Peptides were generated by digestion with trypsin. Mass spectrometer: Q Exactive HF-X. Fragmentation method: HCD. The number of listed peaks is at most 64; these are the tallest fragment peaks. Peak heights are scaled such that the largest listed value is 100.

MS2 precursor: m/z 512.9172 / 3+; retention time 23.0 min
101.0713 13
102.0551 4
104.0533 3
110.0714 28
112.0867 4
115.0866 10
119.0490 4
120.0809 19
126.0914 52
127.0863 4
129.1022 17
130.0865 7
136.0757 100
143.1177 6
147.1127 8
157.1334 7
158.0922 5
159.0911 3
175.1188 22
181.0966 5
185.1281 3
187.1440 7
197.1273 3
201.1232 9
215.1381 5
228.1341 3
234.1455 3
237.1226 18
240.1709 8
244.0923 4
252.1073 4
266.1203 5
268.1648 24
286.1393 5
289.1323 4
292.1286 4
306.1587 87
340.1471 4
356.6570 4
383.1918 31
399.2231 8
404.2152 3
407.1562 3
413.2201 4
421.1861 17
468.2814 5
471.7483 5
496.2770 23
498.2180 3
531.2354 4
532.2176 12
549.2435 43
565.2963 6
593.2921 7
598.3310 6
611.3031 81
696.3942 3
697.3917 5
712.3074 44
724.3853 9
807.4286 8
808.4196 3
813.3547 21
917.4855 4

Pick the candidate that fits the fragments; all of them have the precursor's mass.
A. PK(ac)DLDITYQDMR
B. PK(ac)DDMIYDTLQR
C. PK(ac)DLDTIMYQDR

Option: A; peptide: PK(ac)DLDITYQDMR. Compare the matched b and y ions: 13 for A, 4 for B and 9 for C.

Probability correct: 99%
Peaks accounted for:
- 136.0757: imm Y
- 306.1587: y2
- 611.3031: b5
- 126.0914: imm K(ac)-NH3
- 712.3074: y5
- 549.2435: y4
- 383.1918: b3
- 268.1648: b2
- 496.2770: b4
- 175.1188: y1
- 813.3547: y6
- 421.1861: y3
- 101.0713: imm Q
- 532.2176: y4-NH3
- 724.3853: b6
- 807.4286: b7-H2O
- 240.1709: a2
- 399.2231: internal K(ac)DL
- 187.1440: internal IT-CO
- 593.2921: b5-H2O
- 143.1177: imm K(ac)
- 468.2814: a4
- 286.1393: internal K(ac)D
- 215.1381: internal IT
- 266.1203: y4-H2O++
- 158.0922: y1-NH3
- 292.1286: internal YQ
- 244.0923: internal QD
- 413.2201: b7++
- 289.1323: y2-NH3
- 112.0867: imm R-NH3
- 356.6570: y5++
- 531.2354: y4-H2O
- 104.0533: imm M
- 404.2152: b7-H2O++
- 197.1273: internal IT-H2O
- 696.3942: a6
- 407.1562: internal YQD